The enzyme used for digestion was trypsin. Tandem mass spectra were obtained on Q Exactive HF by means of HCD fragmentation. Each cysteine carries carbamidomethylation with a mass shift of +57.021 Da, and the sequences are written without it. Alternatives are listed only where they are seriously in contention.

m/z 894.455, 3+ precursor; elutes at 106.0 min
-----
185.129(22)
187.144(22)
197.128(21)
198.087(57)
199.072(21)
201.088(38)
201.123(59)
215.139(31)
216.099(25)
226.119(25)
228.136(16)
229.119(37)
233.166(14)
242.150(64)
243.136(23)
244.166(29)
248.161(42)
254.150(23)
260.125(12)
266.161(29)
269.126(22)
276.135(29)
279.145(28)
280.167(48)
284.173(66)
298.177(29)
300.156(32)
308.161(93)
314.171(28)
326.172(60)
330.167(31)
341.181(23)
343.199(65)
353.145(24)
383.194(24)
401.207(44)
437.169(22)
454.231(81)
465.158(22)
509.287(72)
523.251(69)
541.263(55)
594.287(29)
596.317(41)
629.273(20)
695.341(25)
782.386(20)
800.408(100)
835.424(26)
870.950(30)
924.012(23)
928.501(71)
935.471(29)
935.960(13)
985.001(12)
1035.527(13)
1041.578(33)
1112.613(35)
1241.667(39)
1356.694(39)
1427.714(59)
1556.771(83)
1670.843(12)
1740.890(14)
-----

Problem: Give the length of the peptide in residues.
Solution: 25 residues in total.

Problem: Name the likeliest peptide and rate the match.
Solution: [Gln->pyro-Glu]-QTLQSATVEAIEADEAIKGFSPQHK
P(correct): 99%

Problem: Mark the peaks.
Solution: 284.173 (y2) | 509.287 (y4) | 596.317 (y5) | 800.408 (y7) | 928.501 (y8) | 1041.578 (y9) | 1112.613 (y10) | 1241.667 (y11) | 1356.694 (y12) | 1427.714 (y13) | 1556.771 (y14) | 835.424 (y15++) | 1740.890 (y16) | 870.950 (y16++) | 935.471 (y17++) | 985.001 (y18++) | 1035.527 (y19++) | 326.172 (b3) | 454.231 (b4) | 541.263 (b5) | 266.161 (y2-H2O) | 782.386 (y7-H2O) | 308.161 (b3-H2O) | 523.251 (b5-H2O) | 594.287 (b6-H2O) | 695.341 (b7-H2O) | 298.177 (a3) | 185.129 (internal AI) | 187.144 (internal TL-CO) | 197.128 (internal TL-H2O) | 198.087 (internal QS-H2O) | 201.088 (internal EA) | 201.123 (internal TV) | 215.139 (internal TL) | 216.099 (internal QS) | 226.119 (internal PQ) | 229.119 (internal VE) | 242.150 (internal LQ) | 243.136 (internal IE) | 260.125 (internal SAT) | 300.156 (internal VEA) | 314.171 (internal EAI) | 330.167 (internal TVE) | 343.199 (internal TLQ) | 401.207 (internal ATVE)

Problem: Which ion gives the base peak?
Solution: The peak at m/z 800.408 is assigned to y7, which represents the last 7 residues (GFSPQHK), charge 1+.

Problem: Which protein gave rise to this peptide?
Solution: Serine/threonine-protein phosphatase (PPP3CA, A0ABI7YKJ5), residues 442 to 466.